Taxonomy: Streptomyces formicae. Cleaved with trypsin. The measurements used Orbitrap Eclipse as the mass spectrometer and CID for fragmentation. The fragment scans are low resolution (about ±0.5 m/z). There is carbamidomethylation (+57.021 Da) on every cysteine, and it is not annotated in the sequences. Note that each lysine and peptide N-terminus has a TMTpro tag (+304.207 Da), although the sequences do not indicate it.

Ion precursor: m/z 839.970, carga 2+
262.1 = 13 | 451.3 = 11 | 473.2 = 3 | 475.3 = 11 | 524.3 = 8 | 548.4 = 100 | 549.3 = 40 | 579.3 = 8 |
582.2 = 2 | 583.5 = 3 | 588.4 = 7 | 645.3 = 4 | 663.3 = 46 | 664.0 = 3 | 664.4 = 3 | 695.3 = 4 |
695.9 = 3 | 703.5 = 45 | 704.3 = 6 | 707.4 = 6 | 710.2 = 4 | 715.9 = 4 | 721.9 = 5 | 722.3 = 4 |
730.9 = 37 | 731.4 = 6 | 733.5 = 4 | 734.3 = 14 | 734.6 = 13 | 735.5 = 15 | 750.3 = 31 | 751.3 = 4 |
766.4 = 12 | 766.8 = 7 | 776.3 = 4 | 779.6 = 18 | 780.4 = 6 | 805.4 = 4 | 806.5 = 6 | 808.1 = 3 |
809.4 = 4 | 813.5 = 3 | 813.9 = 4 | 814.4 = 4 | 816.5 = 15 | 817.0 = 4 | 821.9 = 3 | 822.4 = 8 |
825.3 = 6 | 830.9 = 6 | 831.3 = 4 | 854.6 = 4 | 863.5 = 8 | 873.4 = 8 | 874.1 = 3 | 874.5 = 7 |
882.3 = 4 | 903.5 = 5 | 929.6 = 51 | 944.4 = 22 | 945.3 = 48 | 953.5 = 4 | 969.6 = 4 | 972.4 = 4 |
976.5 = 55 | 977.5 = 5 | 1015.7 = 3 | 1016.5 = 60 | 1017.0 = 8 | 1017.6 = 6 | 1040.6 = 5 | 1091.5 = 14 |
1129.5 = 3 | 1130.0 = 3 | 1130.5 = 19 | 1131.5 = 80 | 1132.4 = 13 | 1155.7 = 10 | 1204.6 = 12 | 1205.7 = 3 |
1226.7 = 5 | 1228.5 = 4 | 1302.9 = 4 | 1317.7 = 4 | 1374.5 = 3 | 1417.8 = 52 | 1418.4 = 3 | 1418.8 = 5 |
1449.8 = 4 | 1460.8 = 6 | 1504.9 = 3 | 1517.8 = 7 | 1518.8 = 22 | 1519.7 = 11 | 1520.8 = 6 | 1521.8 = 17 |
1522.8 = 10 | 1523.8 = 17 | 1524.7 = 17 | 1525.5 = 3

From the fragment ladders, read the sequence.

Given a precursor m/z of 839.970 and a charge of 2+, the neutral mass equals 1677.925 Da.

With water plus a proton (19.018) as the starting point, the y ladder from the C-terminus reads:
y2 262.1: +243.1 = perhaps D + Q, or E + N, or G + W, or R + S (order unknown)
y4 524.3: +262.2 = perhaps D + F, or D + M(+15.99), or M + M, or V + Y (order unknown)
y6 750.3: +226.0 = perhaps E + P, or L/I + L/I (order unknown)
y7 863.5: +113.2 = L/I
y8 976.5: +113.0 = L/I
y9 1091.5: +115.0 = D
y10 1204.6: +113.1 = L/I
y11 1317.7: +113.1 = L/I
Beyond the last y ion, up to the whole peptide (MH+): 361.2 = G with the terminal +304.21

From the N-terminus, the b series, with one proton (1.007) as its origin:
b2 475.3: +474.3 = perhaps A + V, or G + L/I, after taking off the terminal +304.21 (order unknown)
b3 588.4: +113.1 = L/I
b4 703.5: +115.1 = D
b5 816.5: +113.0 = L/I
b6 929.6: +113.1 = L/I
b8 1155.7: +226.1 = perhaps E + P, or L/I + L/I (order unknown)
b10 1417.8: +262.1 = perhaps D + F, or D + M(+15.99), or M + M, or V + Y (order unknown)
b11 1504.9: +87.1 = S
From the last b ion up to MH+ less water: 156.0 = R

What the steps support is GLLDLL<226.1><262.1>SR; they leave the rest open. Leu and Ile weigh the same, so both are written L.

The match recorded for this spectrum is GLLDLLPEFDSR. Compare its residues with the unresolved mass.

226.1 Da is PE, whose residues add up to 226.095.
262.1 Da is FD, whose residues add up to 262.095.
Peptide mass: 1677.926 Da (calculated).

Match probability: 99%
Assignments: 976.5 y(8), 1417.8 b(10), 929.6 b(6), 703.5 b(4), 750.3 y(6), 816.5 b(5), 1091.5 y(9), 262.1 y(2), 1204.6 y(10), 475.3 b(2), 1155.7 b(8), 863.5 y(7), 524.3 y(4), 588.4 b(3), 977.5 y(8)+i, 751.3 y(6)+i, 1317.7 y(11), 1205.7 y(10)+i, 1504.9 b(11)